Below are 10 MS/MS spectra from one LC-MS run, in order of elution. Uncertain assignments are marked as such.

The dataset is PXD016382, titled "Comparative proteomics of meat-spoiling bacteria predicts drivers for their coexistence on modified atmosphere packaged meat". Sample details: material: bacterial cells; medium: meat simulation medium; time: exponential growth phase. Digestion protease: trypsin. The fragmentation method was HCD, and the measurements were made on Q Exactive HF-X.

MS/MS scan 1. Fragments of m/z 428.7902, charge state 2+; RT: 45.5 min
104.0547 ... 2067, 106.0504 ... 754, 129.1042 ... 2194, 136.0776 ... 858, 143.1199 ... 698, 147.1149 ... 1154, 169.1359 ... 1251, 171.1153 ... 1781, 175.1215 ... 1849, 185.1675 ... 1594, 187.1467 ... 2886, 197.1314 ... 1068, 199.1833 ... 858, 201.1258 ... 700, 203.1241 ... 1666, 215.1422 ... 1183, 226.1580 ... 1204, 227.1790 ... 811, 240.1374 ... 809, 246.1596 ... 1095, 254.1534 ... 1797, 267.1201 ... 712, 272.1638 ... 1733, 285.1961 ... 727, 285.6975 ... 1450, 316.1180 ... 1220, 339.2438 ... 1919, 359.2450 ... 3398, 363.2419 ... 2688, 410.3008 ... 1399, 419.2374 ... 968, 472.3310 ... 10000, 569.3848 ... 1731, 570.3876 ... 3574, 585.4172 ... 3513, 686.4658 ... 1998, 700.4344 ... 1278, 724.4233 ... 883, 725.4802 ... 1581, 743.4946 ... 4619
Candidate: LGTIILAR (0.99)
Modifications: none
Elemental formula: C39H73N11O10
Mass error: +13.6 ppm
Precursor neutral mass: 855.566 Da
What each peak is: y4 at 472.3310, y7 at 743.4946, y5 at 585.4172, y3 at 359.2450, int. TI-CO at 187.1467, y7-H2O^2 at 363.2419, y6 at 686.4658, y1 at 175.1215, b3-H2O at 254.1534, b2 at 171.1153, b3 at 272.1638, y7-H2O at 725.4802, int. TI at 215.1422, y2 at 246.1596, int. TI-H2O at 197.1314, int. II-CO at 199.1833, int. II at 227.1790, a2 at 143.1199

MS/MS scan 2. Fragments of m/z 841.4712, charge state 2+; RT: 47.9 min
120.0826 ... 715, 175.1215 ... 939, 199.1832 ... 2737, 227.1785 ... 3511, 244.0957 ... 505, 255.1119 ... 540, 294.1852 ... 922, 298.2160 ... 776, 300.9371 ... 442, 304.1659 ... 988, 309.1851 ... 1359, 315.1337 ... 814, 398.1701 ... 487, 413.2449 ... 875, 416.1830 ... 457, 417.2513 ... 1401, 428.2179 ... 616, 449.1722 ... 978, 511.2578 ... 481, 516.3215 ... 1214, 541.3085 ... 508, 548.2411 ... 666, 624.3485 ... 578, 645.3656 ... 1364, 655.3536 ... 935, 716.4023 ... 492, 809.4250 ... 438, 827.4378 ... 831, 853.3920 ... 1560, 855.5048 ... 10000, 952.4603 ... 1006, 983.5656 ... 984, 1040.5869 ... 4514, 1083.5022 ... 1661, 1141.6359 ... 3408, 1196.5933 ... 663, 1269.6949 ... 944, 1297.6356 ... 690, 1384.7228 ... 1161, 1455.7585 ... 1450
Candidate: ILADQTGQPIEVIER (0.99)
Modifications: none
Elemental formula: C73H124N20O25
Mass error: +13.8 ppm
Precursor neutral mass: 1680.928 Da
What each peak is: y7 at 855.5048, y9 at 1040.5869, b2 at 227.1785, y10 at 1141.6359, a2 at 199.1832, y13 at 1455.7585, y3 at 417.2513, y5 at 645.3656, y4 at 516.3215, y12 at 1384.7228, y2 at 304.1659, y8 at 983.5656, y11 at 1269.6949, y1 at 175.1215, b4 at 413.2449, b8 at 827.4378, int. ADQ at 315.1337, b3 at 298.2160, int. LADQ at 428.2179, b6-H2O at 624.3485, b5 at 541.3085, int. DQ at 244.0957, int. ADQT at 416.1830, b8-H2O at 809.4250

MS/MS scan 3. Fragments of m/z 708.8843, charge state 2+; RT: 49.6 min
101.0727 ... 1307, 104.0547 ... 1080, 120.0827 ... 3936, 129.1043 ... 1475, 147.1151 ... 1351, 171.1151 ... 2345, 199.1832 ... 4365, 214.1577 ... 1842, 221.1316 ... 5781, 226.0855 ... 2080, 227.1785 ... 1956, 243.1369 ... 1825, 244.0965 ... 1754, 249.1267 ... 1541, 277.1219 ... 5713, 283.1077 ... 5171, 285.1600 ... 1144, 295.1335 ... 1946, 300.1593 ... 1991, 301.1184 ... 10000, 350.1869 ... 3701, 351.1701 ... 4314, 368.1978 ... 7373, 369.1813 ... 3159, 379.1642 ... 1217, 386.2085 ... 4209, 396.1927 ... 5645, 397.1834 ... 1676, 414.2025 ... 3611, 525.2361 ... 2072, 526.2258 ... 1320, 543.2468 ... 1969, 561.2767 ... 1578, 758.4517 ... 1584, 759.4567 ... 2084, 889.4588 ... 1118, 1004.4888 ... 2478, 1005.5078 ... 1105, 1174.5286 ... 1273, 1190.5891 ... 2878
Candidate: LLSVDTNLGPEMK (0.90)
Modifications: none
Elemental formula: C61H105N15O21S
Mass error: +14.8 ppm
Precursor neutral mass: 1415.754 Da
What each peak is: a2 at 199.1832, y11 at 1190.5891, y9 at 1004.4888, b2 at 227.1785, y5 at 561.2767, y1-H2O at 129.1043, y1 at 147.1151, y8 at 889.4588, Imm-M at 104.0547

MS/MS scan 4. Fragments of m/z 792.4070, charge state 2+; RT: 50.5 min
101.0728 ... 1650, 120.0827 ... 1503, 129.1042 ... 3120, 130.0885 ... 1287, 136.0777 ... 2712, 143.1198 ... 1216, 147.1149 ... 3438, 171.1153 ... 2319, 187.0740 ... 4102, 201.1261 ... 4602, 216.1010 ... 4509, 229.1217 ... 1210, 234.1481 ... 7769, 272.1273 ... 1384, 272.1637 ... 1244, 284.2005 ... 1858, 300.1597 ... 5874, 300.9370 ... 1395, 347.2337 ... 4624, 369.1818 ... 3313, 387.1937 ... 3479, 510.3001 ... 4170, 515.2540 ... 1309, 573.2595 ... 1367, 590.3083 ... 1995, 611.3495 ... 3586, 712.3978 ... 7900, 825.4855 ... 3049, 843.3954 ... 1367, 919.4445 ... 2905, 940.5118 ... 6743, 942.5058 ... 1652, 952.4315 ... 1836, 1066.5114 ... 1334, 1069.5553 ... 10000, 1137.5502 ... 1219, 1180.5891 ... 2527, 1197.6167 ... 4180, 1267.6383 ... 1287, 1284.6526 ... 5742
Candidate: ADLSQEDITTYLSK (0.99)
Modifications: none
Elemental formula: C68H110N16O27
Mass error: +16.9 ppm
Precursor neutral mass: 1582.799 Da
What each peak is: y9 at 1069.5553, y6 at 712.3978, y2 at 234.1481, y8 at 940.5118, b3 at 300.1597, y11 at 1284.6526, y3 at 347.2337, int. LS at 201.1261, int. SQ at 216.1010, y10 at 1197.6167, y4 at 510.3001, b2 at 187.0740, y5 at 611.3495, b4 at 387.1937, y1 at 147.1149, b4-H2O at 369.1818, y1-H2O at 129.1042, y7 at 825.4855, Imm-Y at 136.0777, y10-NH3 at 1180.5891, y10-H2O^2 at 590.3083, Imm-Q at 101.0728, b5 at 515.2540, y1-NH3 at 130.0885, a3 at 272.1637, int. DL at 229.1217

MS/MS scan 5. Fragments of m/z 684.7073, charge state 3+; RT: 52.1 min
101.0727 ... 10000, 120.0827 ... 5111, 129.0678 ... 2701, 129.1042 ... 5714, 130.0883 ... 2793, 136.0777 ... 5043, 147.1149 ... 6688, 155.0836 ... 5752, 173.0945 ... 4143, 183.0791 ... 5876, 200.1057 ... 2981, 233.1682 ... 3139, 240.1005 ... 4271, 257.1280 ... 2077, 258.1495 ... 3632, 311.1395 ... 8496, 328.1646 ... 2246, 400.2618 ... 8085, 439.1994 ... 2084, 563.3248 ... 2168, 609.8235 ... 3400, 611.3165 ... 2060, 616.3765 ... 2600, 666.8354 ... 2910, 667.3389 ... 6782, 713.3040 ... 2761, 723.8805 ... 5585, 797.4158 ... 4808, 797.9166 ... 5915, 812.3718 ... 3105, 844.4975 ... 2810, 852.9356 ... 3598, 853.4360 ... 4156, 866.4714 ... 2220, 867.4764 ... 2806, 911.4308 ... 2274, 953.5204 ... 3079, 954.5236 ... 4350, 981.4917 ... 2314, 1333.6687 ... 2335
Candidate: TGQQVTHTGAVQEVLDQLK (0.60)
Precursor neutral mass: 2051.100 Da
What each peak is: y1 at 147.1149, y8-H2O at 954.5236, y1-NH3 at 130.0883, y5 at 616.3765, b10 at 981.4917

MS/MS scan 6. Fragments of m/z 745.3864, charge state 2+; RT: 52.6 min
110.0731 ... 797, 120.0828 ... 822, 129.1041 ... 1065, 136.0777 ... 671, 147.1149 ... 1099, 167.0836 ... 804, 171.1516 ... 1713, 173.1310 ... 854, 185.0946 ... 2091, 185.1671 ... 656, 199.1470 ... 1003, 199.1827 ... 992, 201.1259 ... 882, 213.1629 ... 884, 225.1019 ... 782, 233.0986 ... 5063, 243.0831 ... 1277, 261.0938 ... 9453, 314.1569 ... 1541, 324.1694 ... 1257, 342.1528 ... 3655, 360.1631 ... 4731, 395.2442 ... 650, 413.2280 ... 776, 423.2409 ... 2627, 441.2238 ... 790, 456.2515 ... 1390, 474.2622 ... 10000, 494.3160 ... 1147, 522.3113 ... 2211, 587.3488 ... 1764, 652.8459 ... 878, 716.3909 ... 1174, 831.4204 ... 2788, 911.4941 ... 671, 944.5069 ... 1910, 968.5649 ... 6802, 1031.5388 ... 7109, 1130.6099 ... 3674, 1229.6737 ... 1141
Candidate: EMVVSLDELPTEK (0.99)
Modifications: none
Elemental formula: C64H108N14O24S
Mass error: +13.5 ppm
Precursor neutral mass: 1488.758 Da
What each peak is: y4 at 474.2622, b2 at 261.0938, y9 at 1031.5388, a2 at 233.0986, b3 at 360.1631, y10 at 1130.6099, b3-H2O at 342.1528, y7 at 831.4204, y8 at 944.5069, y5 at 587.3488, int. VV-CO at 171.1516, y4-H2O at 456.2515, b2-H2O at 243.0831, y6 at 716.3909, y11 at 1229.6737, y1 at 147.1149, y1-H2O at 129.1041, int. VV at 199.1470, int. SL at 201.1259, int. SL-CO at 173.1310, b4-H2O at 441.2238

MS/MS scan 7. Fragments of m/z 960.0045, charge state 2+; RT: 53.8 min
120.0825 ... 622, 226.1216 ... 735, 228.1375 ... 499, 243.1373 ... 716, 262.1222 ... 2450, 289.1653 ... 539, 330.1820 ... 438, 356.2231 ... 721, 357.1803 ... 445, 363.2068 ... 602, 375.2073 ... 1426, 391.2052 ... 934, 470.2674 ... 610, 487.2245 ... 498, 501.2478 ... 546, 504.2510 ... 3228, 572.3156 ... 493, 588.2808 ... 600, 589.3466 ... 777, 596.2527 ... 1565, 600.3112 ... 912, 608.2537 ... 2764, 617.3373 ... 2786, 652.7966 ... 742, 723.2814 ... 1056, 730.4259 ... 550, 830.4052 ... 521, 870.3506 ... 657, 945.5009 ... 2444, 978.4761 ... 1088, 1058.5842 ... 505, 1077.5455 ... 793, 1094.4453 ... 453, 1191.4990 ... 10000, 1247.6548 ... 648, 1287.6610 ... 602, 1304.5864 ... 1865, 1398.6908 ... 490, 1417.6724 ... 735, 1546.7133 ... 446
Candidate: ATAFIQNDLPGVESDLTK (0.60)
Precursor neutral mass: 1917.994 Da
What each peak is: y9 at 945.5009, b4 at 391.2052, b3-H2O at 226.1216, Imm-F at 120.0825, y12 at 1287.6610, y10 at 1058.5842, y13-NH3 at 1398.6908

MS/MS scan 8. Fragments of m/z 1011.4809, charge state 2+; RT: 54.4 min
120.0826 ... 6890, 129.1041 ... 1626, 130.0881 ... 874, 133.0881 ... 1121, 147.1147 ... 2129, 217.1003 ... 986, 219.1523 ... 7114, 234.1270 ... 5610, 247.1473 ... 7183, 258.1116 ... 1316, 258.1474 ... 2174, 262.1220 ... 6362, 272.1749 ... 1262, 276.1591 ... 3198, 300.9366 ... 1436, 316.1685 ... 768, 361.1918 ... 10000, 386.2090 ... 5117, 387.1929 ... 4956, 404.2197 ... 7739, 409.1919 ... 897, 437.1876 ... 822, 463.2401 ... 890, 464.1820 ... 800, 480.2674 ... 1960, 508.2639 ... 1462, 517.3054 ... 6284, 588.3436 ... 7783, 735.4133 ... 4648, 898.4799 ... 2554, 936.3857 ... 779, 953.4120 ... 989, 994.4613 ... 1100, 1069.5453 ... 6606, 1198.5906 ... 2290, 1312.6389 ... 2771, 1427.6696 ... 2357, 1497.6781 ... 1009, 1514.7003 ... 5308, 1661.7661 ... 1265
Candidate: VFNFSDNEGNYFAIQEK (0.99)
Modifications: none
Elemental formula: C92H128N22O30
Mass error: +15.1 ppm
Precursor neutral mass: 2020.947 Da
What each peak is: b3 at 361.1918, y5 at 588.3436, y3 at 404.2197, b2 at 247.1473, a2 at 219.1523, Imm-F at 120.0826, y9 at 1069.5453, int. FN at 262.1220, y4 at 517.3054, int. FN-CO at 234.1270, y13 at 1514.7003, y3-H2O at 386.2090, y3-NH3 at 387.1929, y6 at 735.4133, y2 at 276.1591, y11 at 1312.6389, y7 at 898.4799, y12 at 1427.6696, y10 at 1198.5906, y2-H2O at 258.1474, y1 at 147.1147, a4 at 480.2674, y1-H2O at 129.1041, b4 at 508.2639, int. QE at 258.1116, y14 at 1661.7661, y13-NH3 at 1497.6781, b8 at 953.4120, int. FNF at 409.1919, y1-NH3 at 130.0881, int. NFSD at 464.1820, b8-NH3 at 936.3857

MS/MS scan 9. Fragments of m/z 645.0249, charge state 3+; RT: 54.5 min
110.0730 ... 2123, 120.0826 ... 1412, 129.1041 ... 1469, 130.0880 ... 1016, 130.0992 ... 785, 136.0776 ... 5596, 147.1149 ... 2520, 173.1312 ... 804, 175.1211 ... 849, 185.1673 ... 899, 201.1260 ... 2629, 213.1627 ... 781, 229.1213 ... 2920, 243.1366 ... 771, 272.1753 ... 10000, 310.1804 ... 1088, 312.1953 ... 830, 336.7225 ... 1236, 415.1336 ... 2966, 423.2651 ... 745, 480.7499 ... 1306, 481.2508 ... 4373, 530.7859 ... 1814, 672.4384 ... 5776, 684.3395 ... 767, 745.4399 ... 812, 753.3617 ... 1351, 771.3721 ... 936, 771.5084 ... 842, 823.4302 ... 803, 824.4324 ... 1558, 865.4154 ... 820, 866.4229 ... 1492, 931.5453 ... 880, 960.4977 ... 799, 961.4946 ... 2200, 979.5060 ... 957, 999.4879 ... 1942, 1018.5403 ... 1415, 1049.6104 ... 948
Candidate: STHSGTISIDYVPTLLTK (0.90)
Modifications: none
Elemental formula: C86H141N21O29
Mass error: +16.8 ppm
Precursor neutral mass: 1932.053 Da
What each peak is: y6 at 672.4384, Imm-Y at 136.0776, y1 at 147.1149, Imm-H at 110.0730, b10 at 999.4879, y1-H2O at 129.1041, b8-H2O at 753.3617, y6^2 at 336.7225, y1-NH3 at 130.0880, y9 at 1049.6104, b8 at 771.3721, y7 at 771.5084, int. PTL at 312.1953, b7 at 684.3395
Probable co-eluting peptide: DLVHDVADLYK [z=2] - b2 at 229.1213, y2 at 310.1804, y3 at 423.2651, y7 at 823.4302, b8 at 865.4154, y8 at 960.4977

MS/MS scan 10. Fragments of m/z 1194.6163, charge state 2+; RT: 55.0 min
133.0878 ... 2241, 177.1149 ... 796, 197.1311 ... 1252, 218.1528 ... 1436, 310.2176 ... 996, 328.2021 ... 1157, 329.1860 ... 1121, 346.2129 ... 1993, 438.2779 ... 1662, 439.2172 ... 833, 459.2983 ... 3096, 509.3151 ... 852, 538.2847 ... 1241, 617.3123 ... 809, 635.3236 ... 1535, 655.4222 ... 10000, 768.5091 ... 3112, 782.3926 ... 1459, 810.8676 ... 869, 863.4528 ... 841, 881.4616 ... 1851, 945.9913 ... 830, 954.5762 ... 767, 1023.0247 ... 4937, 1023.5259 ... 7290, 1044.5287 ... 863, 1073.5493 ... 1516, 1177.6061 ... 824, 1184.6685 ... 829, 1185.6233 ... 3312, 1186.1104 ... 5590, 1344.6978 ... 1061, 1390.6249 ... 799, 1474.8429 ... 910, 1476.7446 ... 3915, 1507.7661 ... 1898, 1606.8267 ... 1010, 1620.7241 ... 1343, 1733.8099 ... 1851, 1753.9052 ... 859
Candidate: EITPGHFVYC(+57.02)TEADIPVLQAK (0.99)
Modifications: carbamidomethylation on C10
Elemental formula: C108H166N26O33S
Mass error: +14.6 ppm
Precursor neutral mass: 2387.218 Da
What each peak is: y6 at 655.4222, y18^2+i at 1023.5259, precursor-NH3^2 at 1186.1104, y18^2 at 1023.0247, y7 at 768.5091, y4 at 459.2983, y3 at 346.2129, y13 at 1507.7661, b8 at 881.4616, b15 at 1733.8099, int. PVLQ at 438.2779, b6 at 635.3236, y19^2 at 1073.5493, b7 at 782.3926, y2 at 218.1528, b14 at 1620.7241, int. PV at 197.1311, int. PGHFV at 538.2847, y3-H2O at 328.2021, y3-NH3 at 329.1860, y12 at 1344.6978, y14 at 1606.8267, int. IPV at 310.2176, b14^2 at 810.8676, b9 at 1044.5287, y15 at 1753.9052, int. PVLQA at 509.3151, b8-H2O at 863.4528, int. PGHF at 439.2172, y16^2 at 945.9913, y11 at 1184.6685, b6-H2O at 617.3123, y9 at 954.5762